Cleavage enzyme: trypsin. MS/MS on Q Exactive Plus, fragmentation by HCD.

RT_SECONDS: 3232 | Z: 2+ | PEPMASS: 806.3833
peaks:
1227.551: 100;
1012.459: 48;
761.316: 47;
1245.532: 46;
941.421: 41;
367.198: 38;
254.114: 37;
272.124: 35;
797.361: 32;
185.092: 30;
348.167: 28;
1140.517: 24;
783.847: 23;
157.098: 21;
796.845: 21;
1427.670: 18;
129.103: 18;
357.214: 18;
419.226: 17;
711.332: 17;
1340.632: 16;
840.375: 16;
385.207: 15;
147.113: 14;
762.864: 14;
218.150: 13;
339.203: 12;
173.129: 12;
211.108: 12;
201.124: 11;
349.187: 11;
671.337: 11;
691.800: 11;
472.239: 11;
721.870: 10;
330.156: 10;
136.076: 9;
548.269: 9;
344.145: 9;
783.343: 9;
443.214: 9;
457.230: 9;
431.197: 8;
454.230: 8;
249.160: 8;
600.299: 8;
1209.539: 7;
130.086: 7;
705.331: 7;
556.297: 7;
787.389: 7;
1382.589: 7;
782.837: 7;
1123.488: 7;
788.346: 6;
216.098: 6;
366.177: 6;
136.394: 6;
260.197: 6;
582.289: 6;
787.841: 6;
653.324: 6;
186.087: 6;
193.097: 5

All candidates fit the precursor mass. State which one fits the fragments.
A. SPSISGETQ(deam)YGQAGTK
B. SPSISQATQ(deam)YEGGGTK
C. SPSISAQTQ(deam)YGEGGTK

B. Matched b and y ions: 10 for A, 18 for B and 15 for C.

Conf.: 99%
Labelled peaks:
- 147.113: y1
- 419.226: y5
- 548.269: y6
- 711.332: y7
- 840.375: y8
- 941.421: y9
- 1012.459: y10
- 1140.517: y11
- 1227.551: y12
- 1340.632: y13
- 1427.670: y14
- 762.864: y15++
- 185.092: b2
- 272.124: b3
- 385.207: b4
- 472.239: b5
- 600.299: b6
- 671.337: b7
- 129.103: y1-H2O
- 130.086: y1-NH3
- 1123.488: y11-NH3
- 1209.539: y12-H2O
- 705.331: y14-H2O++
- 254.114: b3-H2O
- 367.198: b4-H2O
- 454.230: b5-H2O
- 582.289: b6-H2O
- 653.324: b7-H2O
- 157.098: a2
- 357.214: a4
- 173.129: int(SI-CO)
- 201.124: int(SI)
- 216.098: int(SQ)
- 136.076: imm. Y